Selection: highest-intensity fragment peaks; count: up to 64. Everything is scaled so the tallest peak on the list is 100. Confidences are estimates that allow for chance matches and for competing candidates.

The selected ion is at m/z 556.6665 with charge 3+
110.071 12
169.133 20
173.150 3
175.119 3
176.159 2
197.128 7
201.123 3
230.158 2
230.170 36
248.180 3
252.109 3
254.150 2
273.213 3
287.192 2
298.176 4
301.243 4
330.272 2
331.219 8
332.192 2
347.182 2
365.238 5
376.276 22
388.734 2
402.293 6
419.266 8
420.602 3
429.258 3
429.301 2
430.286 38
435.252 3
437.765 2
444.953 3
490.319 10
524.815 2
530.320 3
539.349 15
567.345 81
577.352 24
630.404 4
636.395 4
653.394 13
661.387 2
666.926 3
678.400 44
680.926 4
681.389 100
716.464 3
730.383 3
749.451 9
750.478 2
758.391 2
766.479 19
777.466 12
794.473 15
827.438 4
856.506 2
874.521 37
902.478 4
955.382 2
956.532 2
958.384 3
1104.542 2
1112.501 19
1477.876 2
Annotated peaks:
  376.276 y1+ +K(+229.16)
  490.319 y2+ +N
  577.352 y3+ +S
  678.400 y4+ +T
  777.466 y5+ +V
  874.521 y6+ +P
  437.765 y6++
  331.219 b1+ +(+229.16)-T
  430.286 b2+ +V
  567.345 b3+ +H
  681.389 b4+ +N
  794.473 b5+ +I
  856.506 y6-H2O+
  332.192 b4-H2O++
  388.734 b5-H2O++
  402.293 a2+
  539.349 a3+
  653.394 a4+
  766.479 a5+
  169.133 internal PV-CO
  197.128 internal PV
  201.123 internal VT
  252.109 internal HN
  298.176 internal PVT
  110.071 Imm-H
  230.170 whole tag
Peptide matches:
- (+229.16)-TVHNIPVTSNK(+229.16): 99%
Elemental formula: C68[13C]8H128N18[15N]2O21; Calculated monoisotopic mass: 1666.9772 Da; Mass error: +0.3 ppm; Explained intensity: 80%; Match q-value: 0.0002

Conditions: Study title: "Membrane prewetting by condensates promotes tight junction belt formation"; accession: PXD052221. The sample derives from Canis lupus familiaris. Sample details: strain: MDCK-II. Digestion of the proteins employed trypsin. MS/MS acquired on Orbitrap Fusion Lumos.